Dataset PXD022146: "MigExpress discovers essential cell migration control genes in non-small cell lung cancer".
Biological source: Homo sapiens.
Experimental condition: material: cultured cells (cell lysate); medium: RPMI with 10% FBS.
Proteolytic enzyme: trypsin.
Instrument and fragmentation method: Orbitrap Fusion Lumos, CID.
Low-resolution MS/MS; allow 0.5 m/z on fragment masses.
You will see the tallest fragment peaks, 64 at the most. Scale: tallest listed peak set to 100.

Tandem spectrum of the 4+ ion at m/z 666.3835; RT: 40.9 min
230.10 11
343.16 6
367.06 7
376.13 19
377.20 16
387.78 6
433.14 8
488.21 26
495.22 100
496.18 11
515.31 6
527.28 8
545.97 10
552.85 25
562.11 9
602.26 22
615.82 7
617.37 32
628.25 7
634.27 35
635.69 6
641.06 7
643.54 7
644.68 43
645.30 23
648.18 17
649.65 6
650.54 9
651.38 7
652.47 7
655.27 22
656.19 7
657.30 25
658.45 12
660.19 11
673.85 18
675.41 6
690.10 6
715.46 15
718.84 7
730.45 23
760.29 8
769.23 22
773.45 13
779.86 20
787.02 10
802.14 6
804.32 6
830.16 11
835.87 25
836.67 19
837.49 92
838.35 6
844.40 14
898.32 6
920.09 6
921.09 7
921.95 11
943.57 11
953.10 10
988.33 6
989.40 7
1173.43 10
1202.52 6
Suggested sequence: (tmt)-DRYLPDTLLLEEC(cam)GLLRK(tmt)
Certainty: near certain
Mods: a TMT 6/10/11-plex tag on the N-terminus, carbamidomethylation on C13 and a TMT 6/10/11-plex tag on K18 | Theoretical neutral mass: 2661.4930 Da | Taxon: Homo sapiens
Peak labels: 376.13 is y_1, 488.21 is y_6^2, 495.22 is b_6^2, 515.31 is y_2-NH3, 545.97 is b_7^2, 552.85 is y_7^2 or y_12-H2O^3, 602.26 is b_8^2, 617.37 is y_8^2, 645.30 is y_3, 673.85 is y_9^2, 715.46 is b_10^2, 730.45 is y_10^2, 773.45 is y_17^3, 779.86 is b_11^2, 787.02 is y_11^2, 837.49 is y_12^2, 844.40 is b_12^2, 943.57 is y_14^2, 953.10 is b_14^2, 989.40 is b_6